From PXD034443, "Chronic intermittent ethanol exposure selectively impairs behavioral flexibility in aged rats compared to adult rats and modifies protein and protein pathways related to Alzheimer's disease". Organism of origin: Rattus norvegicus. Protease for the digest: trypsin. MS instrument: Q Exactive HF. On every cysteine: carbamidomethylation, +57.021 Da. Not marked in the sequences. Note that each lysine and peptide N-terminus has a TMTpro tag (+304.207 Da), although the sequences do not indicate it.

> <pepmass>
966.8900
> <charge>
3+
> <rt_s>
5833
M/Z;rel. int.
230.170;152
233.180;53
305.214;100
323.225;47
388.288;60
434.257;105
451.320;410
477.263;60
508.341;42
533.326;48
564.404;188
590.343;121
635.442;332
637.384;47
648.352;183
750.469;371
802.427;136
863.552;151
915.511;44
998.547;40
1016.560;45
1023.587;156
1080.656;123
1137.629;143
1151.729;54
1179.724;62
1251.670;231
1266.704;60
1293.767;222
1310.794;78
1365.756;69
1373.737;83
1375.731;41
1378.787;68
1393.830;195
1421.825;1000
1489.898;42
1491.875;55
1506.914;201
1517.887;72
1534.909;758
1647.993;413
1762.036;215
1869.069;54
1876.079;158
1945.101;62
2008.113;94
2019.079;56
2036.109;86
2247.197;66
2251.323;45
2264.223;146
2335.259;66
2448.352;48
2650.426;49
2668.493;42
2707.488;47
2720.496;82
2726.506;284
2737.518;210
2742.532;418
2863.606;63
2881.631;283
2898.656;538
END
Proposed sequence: EVDKVNQIINNCIDALK
Reliability: high
Other candidates: n/a
Mods: only the fixed ones
Monoisotopic mass: 2897.6466 Da
Error: +0.5 ppm
Bonds covered: 16 of 16
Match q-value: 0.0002
From protein: RCG59981 (Elfn2, A6HSL8)
Residues: 540-556
Protein's organism: Rattus norvegicus
Stretches of unproven order: none
What each peak is:
y1	451.320
y2	564.404
y3	635.442
y4	750.469
y5	863.552
y6	1023.587
y7	1137.629
y8	1251.670
y14	2251.323
b1	434.257
b2	533.326
b3	648.352
b4	1080.656
b5	1179.724
b6	1293.767
b7	1421.825
b8	1534.909
b9	1647.993
b10	1762.036
b11	1876.079
b12	2036.109
b14	2264.223
b15	2335.259
b16	2448.352
b8-17	1517.887
b12-17	2019.079
b14-17	2247.197
a5	1151.729
a7	1393.830
a8	1506.914
a12	2008.113
p	2898.656
cleaved tag	305.214